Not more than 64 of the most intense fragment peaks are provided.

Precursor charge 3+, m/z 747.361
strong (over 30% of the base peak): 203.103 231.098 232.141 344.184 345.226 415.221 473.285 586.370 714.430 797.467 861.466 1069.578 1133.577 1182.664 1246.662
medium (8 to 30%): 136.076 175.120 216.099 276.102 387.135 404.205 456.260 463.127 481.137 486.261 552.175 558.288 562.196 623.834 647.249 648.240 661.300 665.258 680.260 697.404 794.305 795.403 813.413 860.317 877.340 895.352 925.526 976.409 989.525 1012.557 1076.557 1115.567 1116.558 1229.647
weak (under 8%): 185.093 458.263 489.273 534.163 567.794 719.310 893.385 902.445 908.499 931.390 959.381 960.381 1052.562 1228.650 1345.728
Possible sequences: {"TELAC(+47.98)NNTVIGSQM(+15.99)QLQLGR": 0.85, "something else": 0.15}
Modifications: trioxidation on C5 and oxidation on M14; Molecular formula: C89H154N28O35S2; Theoretical neutral mass: 2239.0573 Da; Explained intensity: 82%; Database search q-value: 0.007; Source protein: Histone-lysine N-methyltransferase SETD5 (SETD5, Q9C0A6); Protein positions: 256-275; Precursor neutral mass: 2239.061 Da; Order taken from the database: T1-E2, C5-N6
What each peak is: y1 = 175.120 | y2 = 232.141 | y3 = 345.226 | y4 = 473.285 | y5 = 586.370 | y6 = 714.430 | y7 = 861.466 | y8 = 989.525 | y9 = 1076.557 | y10 = 1133.577 | y11 = 1246.662 | y11++ = 623.834 | y12 = 1345.728 | b2 = 231.098 | b3 = 344.184 | b4 = 415.221 | b6 = 680.260 | b7 = 794.305 | b8 = 895.352 | y4-NH3 = 456.260 | y6-NH3 = 697.404 | y7-CH4SO = 797.467 | y8-CH4SO = 925.526 | y9-CH4SO = 1012.557 | y10-CH4SO = 1069.578 | y10-H2O = 1115.567 | y10-NH3 = 1116.558 | y10-H2O++ = 558.288 | y11-CH4SO = 1182.664 | y11-H2O = 1228.650 | y11-NH3 = 1229.647 | b8-H2O = 877.340 | b9-H2O = 976.409 | a2 = 203.103 | internal NT = 216.099 | internal QM(+15.99) = 276.102 | internal C(+47.98)NNT = 481.137

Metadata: The biological source of the sample is Homo sapiens. For digestion, trypsin was used. How were the spectra acquired? On Orbitrap Fusion Lumos, using HCD.